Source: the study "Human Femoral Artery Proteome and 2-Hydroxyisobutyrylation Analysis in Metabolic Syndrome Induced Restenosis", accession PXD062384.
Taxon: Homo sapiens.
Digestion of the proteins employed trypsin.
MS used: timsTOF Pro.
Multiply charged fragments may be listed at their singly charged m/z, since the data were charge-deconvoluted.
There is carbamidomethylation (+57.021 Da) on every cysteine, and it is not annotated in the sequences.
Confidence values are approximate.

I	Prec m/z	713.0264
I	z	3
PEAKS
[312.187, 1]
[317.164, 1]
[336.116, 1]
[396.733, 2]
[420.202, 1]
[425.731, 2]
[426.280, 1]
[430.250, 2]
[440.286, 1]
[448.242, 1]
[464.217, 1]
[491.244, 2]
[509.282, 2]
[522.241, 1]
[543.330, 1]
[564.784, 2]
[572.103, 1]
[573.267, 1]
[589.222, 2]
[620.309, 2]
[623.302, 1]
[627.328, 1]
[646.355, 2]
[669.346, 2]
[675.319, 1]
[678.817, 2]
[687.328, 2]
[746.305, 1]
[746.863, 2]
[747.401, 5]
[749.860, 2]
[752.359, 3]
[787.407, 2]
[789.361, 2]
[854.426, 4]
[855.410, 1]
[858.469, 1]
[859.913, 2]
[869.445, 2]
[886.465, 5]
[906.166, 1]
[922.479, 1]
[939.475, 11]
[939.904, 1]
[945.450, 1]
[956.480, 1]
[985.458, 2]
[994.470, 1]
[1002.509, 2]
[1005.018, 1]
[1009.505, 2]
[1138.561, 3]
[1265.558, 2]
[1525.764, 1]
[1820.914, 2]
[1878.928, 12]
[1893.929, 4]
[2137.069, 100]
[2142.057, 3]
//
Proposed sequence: MKGLIDEVNQDFTN[+0.9840]RIN[+0.9840]K - medium, 80%; or MKGLIDEVNQDFTNR[+0.9840]IN[+0.9840]K - very low, 10%; or MKGLIDEVNQDFTN[+0.9840]R[+0.9840]INK - very low, 5%
The peaks do not settle the modification site.
Source protein: Fibrinogen alpha chain (FGA, P02671); Organism: Homo sapiens
Fragment matches for the first candidate:
317.16 → b3
430.25 → b4
543.33 → b5
564.78 → b10++
646.36 → y5
669.35 → y17+++
687.33 → b12-NH3++
747.40 → y6
787.41 → b7
789.36 → y13-NH3++
854.43 → y14++
869.45 → b8-NH3
886.47 → b8
939.48 → y16++
1009.51 → y8
1820.91 → y15
2137.07 → parent